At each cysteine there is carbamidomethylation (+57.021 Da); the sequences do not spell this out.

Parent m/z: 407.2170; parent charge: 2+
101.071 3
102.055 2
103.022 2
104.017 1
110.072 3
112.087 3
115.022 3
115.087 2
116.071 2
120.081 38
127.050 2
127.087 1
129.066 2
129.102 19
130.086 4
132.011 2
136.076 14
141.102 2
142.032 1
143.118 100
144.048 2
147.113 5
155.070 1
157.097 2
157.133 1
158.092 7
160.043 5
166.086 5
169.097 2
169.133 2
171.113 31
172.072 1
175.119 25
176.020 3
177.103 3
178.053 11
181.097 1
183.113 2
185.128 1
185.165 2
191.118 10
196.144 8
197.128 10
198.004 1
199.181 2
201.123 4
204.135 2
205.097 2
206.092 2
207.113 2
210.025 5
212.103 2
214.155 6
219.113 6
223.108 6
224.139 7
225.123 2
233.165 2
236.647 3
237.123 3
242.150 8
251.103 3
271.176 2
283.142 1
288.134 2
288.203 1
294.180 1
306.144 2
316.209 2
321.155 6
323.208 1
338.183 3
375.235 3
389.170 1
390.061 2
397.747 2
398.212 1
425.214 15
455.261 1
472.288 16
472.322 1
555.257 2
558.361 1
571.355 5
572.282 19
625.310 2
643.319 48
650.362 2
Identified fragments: y1+ +R = 175.119 | y2+ +Y = 338.183 | y3+ +S = 425.214 | y4+ +F = 572.282 | y5+ +A = 643.319 | b2+ +GI = 171.113 | b3+ +A = 242.150 | y1-NH3+ = 158.092 | y2-NH3+ = 321.155 | y4-NH3+ = 555.257 | y5-H2O+ = 625.310 | b3-H2O+ = 224.139 | a2+ = 143.118 | a3+ = 214.155 | precursor-H2O++ = 398.212 | int(IA-CO) = 157.133 | int(IA) = 185.128 | int(AF-CO) = 191.118 | int(AF) = 219.113 | int(SY-CO) = 223.108 | int(SY) = 251.103 | int(AFS-H2O) = 288.134 | int(AFS) = 306.144 | imm. R-NH3 = 112.087 | imm. F = 120.081 | imm. Y = 136.076
Sequence: GIAFSYR
Assignment confidence: confident, 98%
Calculated mass: 812.4181 Da; Precursor error: +1.7 ppm; Intensity explained: 65%; Bonds covered: 5 of 6; Order taken from the database: G1-I2

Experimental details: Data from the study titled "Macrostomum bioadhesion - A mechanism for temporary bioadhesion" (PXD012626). Source species: Macrostomum lignano. Sample details: strain: DV1; material: adhesive footprints. Proteins were cut into peptides with trypsin. Spectra were acquired by HCD fragmentation; the instrument was Q Exactive.